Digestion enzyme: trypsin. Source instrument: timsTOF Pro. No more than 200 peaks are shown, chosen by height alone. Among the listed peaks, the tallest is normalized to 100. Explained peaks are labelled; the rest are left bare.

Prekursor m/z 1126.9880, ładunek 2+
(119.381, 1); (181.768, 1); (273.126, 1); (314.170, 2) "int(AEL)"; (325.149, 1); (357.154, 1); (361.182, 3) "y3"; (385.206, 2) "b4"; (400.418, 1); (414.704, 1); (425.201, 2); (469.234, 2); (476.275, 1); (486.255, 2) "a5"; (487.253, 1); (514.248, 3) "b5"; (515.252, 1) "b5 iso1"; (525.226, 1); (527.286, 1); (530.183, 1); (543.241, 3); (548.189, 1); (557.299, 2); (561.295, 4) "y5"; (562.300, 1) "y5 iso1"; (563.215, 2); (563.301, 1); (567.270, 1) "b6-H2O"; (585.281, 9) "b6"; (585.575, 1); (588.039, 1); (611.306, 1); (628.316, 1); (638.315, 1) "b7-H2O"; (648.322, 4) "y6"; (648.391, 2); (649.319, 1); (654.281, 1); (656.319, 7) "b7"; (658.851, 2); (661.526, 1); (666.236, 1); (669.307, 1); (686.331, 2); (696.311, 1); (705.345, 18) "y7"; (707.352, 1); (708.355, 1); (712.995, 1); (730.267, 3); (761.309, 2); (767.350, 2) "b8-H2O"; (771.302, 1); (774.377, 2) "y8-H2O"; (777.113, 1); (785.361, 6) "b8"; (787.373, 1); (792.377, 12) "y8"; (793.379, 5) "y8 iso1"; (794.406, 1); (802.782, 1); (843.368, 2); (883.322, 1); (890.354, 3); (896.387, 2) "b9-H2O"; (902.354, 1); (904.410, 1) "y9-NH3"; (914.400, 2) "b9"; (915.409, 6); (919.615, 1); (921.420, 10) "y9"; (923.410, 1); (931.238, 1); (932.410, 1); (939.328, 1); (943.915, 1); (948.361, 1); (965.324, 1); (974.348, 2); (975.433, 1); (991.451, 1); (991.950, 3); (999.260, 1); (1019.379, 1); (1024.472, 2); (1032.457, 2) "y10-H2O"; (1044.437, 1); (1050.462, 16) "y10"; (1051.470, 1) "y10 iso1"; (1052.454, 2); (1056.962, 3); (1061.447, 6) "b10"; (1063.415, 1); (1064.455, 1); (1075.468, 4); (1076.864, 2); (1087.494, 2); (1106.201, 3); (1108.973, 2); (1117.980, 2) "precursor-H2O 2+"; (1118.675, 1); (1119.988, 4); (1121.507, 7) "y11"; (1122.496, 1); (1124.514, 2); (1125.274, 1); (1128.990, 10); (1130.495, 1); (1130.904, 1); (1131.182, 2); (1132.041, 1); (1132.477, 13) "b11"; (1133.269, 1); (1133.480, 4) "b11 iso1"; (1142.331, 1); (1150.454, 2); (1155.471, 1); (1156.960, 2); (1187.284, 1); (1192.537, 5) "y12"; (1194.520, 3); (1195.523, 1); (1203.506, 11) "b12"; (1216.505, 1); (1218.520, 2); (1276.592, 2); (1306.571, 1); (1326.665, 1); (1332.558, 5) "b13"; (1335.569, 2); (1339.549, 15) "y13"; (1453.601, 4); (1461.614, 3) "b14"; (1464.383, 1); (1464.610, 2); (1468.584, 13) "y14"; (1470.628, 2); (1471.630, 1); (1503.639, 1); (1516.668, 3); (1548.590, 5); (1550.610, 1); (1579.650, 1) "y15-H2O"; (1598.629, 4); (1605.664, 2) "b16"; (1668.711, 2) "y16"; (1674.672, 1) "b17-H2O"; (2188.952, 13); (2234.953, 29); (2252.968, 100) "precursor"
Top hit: AAELEAAEEM[Oxidation]AAEESGSSLDAR 99%
Modifications: oxidation on M10; Molecular formula: C89H145N25O41S; Theoretical neutral mass: 2251.9751 Da; Precursor error: -6.0 ppm; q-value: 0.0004; Neutral mass: 2251.961 Da